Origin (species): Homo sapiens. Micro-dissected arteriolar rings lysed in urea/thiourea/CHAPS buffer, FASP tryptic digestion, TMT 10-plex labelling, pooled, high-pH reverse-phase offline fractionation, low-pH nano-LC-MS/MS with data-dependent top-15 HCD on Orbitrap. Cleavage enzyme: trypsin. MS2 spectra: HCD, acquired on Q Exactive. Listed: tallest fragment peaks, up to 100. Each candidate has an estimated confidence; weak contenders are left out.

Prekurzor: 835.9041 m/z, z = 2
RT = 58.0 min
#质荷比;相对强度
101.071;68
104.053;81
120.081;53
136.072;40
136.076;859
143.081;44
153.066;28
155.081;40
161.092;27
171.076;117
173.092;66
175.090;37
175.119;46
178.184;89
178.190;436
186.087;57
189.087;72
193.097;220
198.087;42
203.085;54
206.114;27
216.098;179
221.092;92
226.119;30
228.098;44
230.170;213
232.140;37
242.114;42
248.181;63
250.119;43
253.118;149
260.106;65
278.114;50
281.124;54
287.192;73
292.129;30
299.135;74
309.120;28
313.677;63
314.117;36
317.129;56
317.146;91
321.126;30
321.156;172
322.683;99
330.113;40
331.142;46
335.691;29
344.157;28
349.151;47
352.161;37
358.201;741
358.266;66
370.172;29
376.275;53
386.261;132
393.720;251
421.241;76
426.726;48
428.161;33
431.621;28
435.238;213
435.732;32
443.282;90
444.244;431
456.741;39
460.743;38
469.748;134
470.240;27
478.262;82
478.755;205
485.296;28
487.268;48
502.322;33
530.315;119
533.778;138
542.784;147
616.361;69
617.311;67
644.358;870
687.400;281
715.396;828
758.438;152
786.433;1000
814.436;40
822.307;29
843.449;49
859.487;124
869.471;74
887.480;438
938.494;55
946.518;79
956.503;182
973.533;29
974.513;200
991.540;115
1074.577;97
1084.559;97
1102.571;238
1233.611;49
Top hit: (+229.16)-GVGSNAATSQMAGGYA [0.99]
Molecular formula: C66[13C]4H112N19[15N]O25S
Error: +0.2 ppm
Bonds covered: 12 of 15
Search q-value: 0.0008
Species: Homo sapiens
Order not shown by the fragments: A12-G14, Y15-A16
Ions assigned: 253.118 is y2 | 287.192 is b1 | 386.261 is b2 | 443.282 is b3 | 530.315 is b4 | 644.358 is b5 | 715.396 is b6 | 786.433 is b7 | 887.480 is b8 | 974.513 is b9 | 1102.571 is b10 | 1233.611 is b11 | 292.129 is y3-H2O | 349.151 is y4-H2O | 869.471 is b8-H2O | 956.503 is b9-H2O | 1084.559 is b10-H2O | 358.266 is a2 | 502.322 is a4 | 616.361 is a5 | 687.400 is a6 | 758.438 is a7 | 859.487 is a8 | 946.518 is a9 | 1074.577 is a10 | 143.081 is int. AA | 155.081 is int. AT-H2O | 161.092 is int. TS-CO | 171.076 is int. TS-H2O | 173.092 is int. AT | 175.090 is int. MA-CO | 186.087 is int. NA | 189.087 is int. TS | 193.097 is int. GY-CO | 198.087 is int. SQ-H2O | 203.085 is int. MA | 216.098 is int. SQ | 221.092 is int. GY | 260.106 is int. QM | 278.114 is int. GGY | 299.135 is int. TSQ-H2O | 317.129 is int. MAGG | 317.146 is int. TSQ | 331.142 is int. QMA | 344.157 is int. SNAA | 101.071 is immonium Q | 104.053 is immonium M | 136.076 is immonium Y | 230.170 is whole tag